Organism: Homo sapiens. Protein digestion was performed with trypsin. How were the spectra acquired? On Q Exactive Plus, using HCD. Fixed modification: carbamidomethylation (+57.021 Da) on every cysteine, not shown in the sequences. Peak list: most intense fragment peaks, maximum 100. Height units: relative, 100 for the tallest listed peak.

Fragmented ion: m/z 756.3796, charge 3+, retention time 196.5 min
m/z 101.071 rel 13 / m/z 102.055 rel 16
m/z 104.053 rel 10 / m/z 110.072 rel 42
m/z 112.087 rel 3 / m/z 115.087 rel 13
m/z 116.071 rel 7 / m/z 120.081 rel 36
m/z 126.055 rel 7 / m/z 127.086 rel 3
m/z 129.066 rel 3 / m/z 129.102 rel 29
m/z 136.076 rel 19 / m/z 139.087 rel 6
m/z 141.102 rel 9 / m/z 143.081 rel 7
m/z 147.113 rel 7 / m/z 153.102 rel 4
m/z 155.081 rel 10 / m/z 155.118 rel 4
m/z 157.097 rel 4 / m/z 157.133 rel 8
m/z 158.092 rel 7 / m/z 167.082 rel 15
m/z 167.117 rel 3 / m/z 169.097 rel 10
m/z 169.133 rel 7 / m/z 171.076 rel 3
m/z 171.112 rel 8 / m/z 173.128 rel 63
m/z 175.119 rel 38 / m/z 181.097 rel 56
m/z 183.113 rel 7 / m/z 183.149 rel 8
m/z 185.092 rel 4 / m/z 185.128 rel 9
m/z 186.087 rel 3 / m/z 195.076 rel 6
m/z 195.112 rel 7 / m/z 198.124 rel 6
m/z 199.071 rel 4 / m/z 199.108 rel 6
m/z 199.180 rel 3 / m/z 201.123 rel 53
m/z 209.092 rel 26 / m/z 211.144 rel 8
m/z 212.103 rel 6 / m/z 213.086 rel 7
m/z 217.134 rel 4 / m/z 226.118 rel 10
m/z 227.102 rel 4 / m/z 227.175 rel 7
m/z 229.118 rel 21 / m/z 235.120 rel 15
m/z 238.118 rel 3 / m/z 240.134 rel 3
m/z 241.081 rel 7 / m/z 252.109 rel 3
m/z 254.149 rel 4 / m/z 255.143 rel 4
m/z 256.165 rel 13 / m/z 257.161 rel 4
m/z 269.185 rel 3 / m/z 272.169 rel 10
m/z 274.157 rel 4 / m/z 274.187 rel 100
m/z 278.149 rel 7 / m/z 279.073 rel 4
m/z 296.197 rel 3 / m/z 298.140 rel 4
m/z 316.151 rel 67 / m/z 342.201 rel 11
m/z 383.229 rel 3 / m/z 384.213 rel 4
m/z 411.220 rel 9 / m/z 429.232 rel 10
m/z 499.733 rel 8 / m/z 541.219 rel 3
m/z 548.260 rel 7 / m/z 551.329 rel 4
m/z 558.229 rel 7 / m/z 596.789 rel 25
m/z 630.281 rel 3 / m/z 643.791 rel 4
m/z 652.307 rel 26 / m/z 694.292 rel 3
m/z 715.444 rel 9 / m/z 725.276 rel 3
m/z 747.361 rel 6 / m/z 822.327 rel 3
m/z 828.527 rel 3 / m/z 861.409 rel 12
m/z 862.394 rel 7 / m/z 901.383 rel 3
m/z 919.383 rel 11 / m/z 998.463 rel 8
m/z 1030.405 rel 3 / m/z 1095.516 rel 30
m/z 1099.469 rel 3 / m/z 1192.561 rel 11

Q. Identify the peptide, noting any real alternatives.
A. SLDLLAALPT[Phospho]PPHNQTEDVR
Assignment confidence: 90%

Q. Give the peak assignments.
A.
* 274.187 = y2
* 316.151 = b3
* 173.128 = a2
* 201.123 = b2
* 110.072 = immonium H
* 175.119 = y1
* 1095.516 = y9
* 596.789 = y10^2
* 229.118 = internal LD
* 102.055 = immonium E
* 235.120 = internal PH
* 101.071 = immonium Q
* 115.087 = internal AA-CO
* 256.165 = internal LAA
* 861.409 = y7
* 342.201 = internal LDL
* 1192.561 = y10
* 429.232 = b4
* 185.128 = internal LA
* 411.220 = b4-H2O
* 998.463 = y8
* 183.149 = internal LP-CO
* 499.733 = y8^2
* 157.133 = internal LA-CO
* 211.144 = internal LP
* 158.092 = y1-NH3
* 195.112 = y3^2
* 143.081 = internal AA
* 183.113 = b2-H2O
* 227.175 = internal LL
* 548.260 = y9^2
* 747.361 = y6
* 279.073 = internal PT[Phospho]
* 298.140 = b3-H2O
* 257.161 = y2-NH3
* 112.087 = immonium R-NH3
* 199.180 = internal LL-CO
* 252.109 = internal HN